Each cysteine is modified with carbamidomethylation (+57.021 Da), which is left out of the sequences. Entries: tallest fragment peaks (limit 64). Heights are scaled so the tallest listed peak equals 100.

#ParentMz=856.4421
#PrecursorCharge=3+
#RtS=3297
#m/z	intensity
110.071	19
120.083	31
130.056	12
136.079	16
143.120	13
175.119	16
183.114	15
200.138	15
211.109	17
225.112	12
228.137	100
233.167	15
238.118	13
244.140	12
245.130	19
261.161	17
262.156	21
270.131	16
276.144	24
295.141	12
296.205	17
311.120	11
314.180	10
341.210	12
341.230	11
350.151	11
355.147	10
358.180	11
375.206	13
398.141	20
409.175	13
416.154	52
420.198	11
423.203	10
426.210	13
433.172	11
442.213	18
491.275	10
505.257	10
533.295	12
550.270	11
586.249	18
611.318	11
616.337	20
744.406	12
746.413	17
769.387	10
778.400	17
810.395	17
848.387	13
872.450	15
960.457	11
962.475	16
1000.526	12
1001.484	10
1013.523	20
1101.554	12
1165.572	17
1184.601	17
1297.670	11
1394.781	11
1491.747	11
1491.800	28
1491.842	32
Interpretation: LNLFFQGKPPLM[Oxidation]TQQQM[Oxidation]SALSR
Estimated confidence: 0.90
Mods: oxidation on M12 and oxidation on M17; Chemical formula: C113H183N31O33S2; Calculated monoisotopic mass: 2566.3036 Da; Error: +0.3 ppm; Backbone bonds with an ion: 6 of 21; Protein: Citron Rho-interacting kinase (Cit, P49025); Location: 27-48; Measured neutral mass: 2566.304 Da; Residues whose order the peaks leave open: L1-N2, L3-K8, P9-M12, T13-M17, S18-L20
Peak identities:
175.12 y1
262.16 y2
533.30 y5
1165.57 y10
810.40 y14++
228.14 b2
244.14 y2-H2O
245.13 y2-NH3
744.41 y7-CH4SO
1000.53 y9-CH4SO
778.40 y14-CH4SO++
211.11 b2-NH3
200.14 a2
358.18 internal PLM[Oxidation]
375.21 internal NLF
423.20 internal FFQ
120.08 F immonium

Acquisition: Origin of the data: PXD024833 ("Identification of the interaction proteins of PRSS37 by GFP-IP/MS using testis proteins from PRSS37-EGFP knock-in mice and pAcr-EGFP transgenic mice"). Material from Mus musculus was analysed. Testis lysates immunoprecipitated with anti-GFP mAb magnetic beads; SDS elution, TCA precipitation, reduction/alkylation, trypsin digestion; nanoLC C18 90 min gradient on TripleTOF 5600, IDA mode. Sample conditions: material: testis; genotype: PRSS37-EGFP knock-in heterozygous; extract: anti-GFP immunoprecipitation. Proteins were digested with trypsin. Measurements were performed with TripleTOF 5600 as the instrument.